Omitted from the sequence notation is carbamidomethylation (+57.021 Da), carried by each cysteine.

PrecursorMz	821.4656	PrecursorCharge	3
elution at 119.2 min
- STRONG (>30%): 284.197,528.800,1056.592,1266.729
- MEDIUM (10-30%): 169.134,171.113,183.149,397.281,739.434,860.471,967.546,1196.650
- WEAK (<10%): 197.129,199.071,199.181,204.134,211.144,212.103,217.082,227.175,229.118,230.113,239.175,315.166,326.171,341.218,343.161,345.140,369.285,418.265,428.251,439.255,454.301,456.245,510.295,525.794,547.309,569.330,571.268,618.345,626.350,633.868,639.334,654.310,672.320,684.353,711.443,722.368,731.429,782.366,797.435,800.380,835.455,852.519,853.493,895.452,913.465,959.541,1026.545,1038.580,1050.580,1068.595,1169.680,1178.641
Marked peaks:
y2	204.134
y4	418.265
y5	547.309
y6	618.345
y7	731.429
y8	860.471
y9	959.541
y10	1056.592
y10^2+	528.800
y11	1169.680
y12	1266.729
y12^2+	633.868
b2	171.113
b3	284.197
b4	397.281
b5	454.301
b7	626.350
b8	739.434
b9	852.519
b10	967.546
b11	1068.595
b12	1196.650
y10-18	1038.580
b11-18	1050.580
b12-18	1178.641
a4	369.285
a8	711.443
int(PV-28)	169.134
int(PL-28)	183.149
int(PV)	197.129
int(DT-18)	199.071
int(LL-28)	199.181
int(PL)	211.144
int(TQ-18)	212.103
int(DT)	217.082
int(LL)	227.175
int(DI)	229.118
int(TQ)	230.113
int(PVE)	326.171
int(LLGG)	341.218
int(LGGD)	343.161
int(DTQ)	345.140
int(LPVE)	439.255
int(PVELA)	510.295
int(PVELAE)	639.334
Candidate: AVLLGGDILDTQPLPVELAETLGK, probability 99%
Modified residues: none
Elemental formula: C111H188N26O36
Theoretical neutral mass: 2461.3680 Da
Error: +2.8 ppm
Matched intensity: 86%
Bonds covered: 19 of 23
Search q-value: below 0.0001
Species: Escherichia coli
Precursor neutral mass: 2461.375 Da
Residues whose order the peaks leave open: A1-V2, G6-D7, T21-L22, G23-K24

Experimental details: The sample was taken from Escherichia coli. Benchmark for protein-based stable isotope probing (Protein-SIP) algorithms. Escherichia coli was grown to near-complete labeling on M9 glucose in which 1% or 10% of the glucose was single-carbon (13C2) or fully labeled (13C1-6) 13C glucose, in triplicate cultures. Labeled cells were then mixed with unlabeled cells at fixed ratios (50% to 99% unlabeled) to test quantification of partial labeling. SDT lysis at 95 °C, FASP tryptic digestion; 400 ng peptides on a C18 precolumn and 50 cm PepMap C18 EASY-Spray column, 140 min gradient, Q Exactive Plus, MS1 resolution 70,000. Sample details: strain: K-12; material: cell pellet; medium: M9 minimal medium with glucose. Enzyme used for proteolysis: trypsin. MS2 spectra: HCD, acquired on Q Exactive Plus.